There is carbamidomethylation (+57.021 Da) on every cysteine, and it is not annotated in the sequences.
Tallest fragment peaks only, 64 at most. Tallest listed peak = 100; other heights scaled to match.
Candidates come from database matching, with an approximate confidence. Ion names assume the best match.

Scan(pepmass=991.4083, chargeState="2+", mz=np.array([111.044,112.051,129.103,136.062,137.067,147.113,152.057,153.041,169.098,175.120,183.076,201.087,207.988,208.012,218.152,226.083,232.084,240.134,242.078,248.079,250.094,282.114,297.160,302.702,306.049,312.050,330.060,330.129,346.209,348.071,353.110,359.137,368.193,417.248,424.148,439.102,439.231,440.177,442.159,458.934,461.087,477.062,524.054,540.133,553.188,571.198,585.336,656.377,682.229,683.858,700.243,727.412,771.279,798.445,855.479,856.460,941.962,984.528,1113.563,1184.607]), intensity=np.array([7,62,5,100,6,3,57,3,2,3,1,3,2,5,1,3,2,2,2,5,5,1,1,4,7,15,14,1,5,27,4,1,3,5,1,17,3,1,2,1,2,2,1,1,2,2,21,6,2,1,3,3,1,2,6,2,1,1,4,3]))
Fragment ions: {"y7": 585.336, "y11": 855.479, "y8": 656.377, "y5": 417.248, "y1-H2O": 129.103, "y4": 346.209, "y13": 1113.563, "y14": 1184.607, "y9": 727.412, "b2": 201.087, "y1": 147.113, "b7-H3PO4": 700.243, "b6-H3PO4": 571.198, "b5-H3PO4": 442.159, "y10": 798.445, "y12": 984.528, "b8-H3PO4": 771.279, "b5": 540.133, "b2-H2O": 183.076, "y2": 218.152}
Matches:
#1 AES(ph)GDEEAEEGAAAPAAGAAK - firm, 99%
Measured neutral mass: 1980.802 Da
Specificity: one end was not made by the enzyme

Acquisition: The sample was prepared from Neurospora crassa. Peptides were generated by digestion with trypsin. What were the spectra measured on? Q Exactive.